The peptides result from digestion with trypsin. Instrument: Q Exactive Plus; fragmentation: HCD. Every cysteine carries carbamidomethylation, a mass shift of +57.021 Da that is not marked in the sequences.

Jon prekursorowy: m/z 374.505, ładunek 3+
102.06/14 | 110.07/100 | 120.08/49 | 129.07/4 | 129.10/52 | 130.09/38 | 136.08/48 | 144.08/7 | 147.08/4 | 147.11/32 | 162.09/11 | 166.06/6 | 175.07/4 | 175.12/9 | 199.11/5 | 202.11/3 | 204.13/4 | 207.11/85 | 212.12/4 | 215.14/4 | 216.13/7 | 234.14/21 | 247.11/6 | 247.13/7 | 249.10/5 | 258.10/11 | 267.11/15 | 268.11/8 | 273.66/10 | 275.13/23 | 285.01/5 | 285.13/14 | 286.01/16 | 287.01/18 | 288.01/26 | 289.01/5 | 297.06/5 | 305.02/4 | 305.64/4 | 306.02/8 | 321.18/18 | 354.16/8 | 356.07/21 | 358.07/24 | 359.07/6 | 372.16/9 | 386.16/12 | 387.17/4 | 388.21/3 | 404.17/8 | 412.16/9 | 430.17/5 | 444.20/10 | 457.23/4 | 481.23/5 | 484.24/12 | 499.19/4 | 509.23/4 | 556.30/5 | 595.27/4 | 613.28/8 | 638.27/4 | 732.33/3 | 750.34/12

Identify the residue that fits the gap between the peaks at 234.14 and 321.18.
Gap: 87.04 | Match: serine (S) | Residue mass: 87.03

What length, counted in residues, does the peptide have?
9 residues in total.

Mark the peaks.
{"y1": 147.11, "y2": 234.14, "y3": 321.18, "y4": 484.24, "y5": 613.28, "y6": 750.34, "y7 2+": 444.20, "b3": 372.16, "b4": 509.23, "b5": 638.27, "y1-H2O": 129.10, "y1-NH3": 130.09, "y2-H2O": 216.13, "y5-H2O": 595.27, "y6-H2O": 732.33, "b3-H2O": 354.16, "a2": 207.11, "a4": 481.23, "internal SS-CO": 147.08, "internal SS": 175.07, "internal HH-CO": 247.13, "internal HE-H2O": 249.10, "internal HE": 267.11, "internal HH": 275.13, "internal FH": 285.13, "internal HEY-H2O": 412.16, "internal HEY": 430.17, "immonium E": 102.06, "immonium H": 110.07, "immonium F": 120.08, "immonium Y": 136.08}

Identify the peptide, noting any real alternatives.
SFHHEYSSK [very strong]

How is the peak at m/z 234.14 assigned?
m/z 234.14 represents y2, namely the last 2 residues (SK), charge 1+.